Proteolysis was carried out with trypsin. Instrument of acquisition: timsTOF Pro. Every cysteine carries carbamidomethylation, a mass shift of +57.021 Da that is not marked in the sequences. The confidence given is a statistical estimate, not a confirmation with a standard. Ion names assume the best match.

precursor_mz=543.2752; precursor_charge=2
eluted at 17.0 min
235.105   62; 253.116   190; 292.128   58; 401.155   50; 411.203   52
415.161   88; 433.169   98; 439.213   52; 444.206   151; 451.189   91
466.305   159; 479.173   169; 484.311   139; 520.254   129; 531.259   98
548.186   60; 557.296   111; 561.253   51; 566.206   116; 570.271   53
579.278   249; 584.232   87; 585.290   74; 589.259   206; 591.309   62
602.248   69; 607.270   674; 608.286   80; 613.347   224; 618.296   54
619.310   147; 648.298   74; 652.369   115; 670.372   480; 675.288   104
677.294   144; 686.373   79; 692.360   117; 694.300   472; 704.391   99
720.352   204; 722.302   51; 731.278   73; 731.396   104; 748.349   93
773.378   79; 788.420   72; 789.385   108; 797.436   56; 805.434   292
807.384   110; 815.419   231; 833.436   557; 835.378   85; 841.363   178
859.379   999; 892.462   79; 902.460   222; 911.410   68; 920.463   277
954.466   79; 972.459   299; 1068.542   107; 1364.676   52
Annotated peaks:
y2 +SF 253.116
y5 +EGY 602.248
y6 +E 731.278
y7 +K 859.379
y8 +L 972.459
b4 484.311
b5 +E 613.347
b6 +G 670.372
b7 +Y 833.436
b8 +S 920.463
y2-H2O 235.105
y5-H2O 584.232
y7-H2O 841.363
y8-H2O 954.466
b4-H2O 466.305
b6-H2O 652.369
b7-H2O 815.419
b8-H2O 902.460
a7 805.434
internal KEEG 444.206
internal EEGY 479.173
Match: LLKEEGYSF
Probability: 0.99
PTMs: none | Precursor error: -7.6 ppm | Cleavages seen: 8 of 8 | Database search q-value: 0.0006 | Measured neutral mass: 1084.536 Da | Cleavage: one end was not made by the enzyme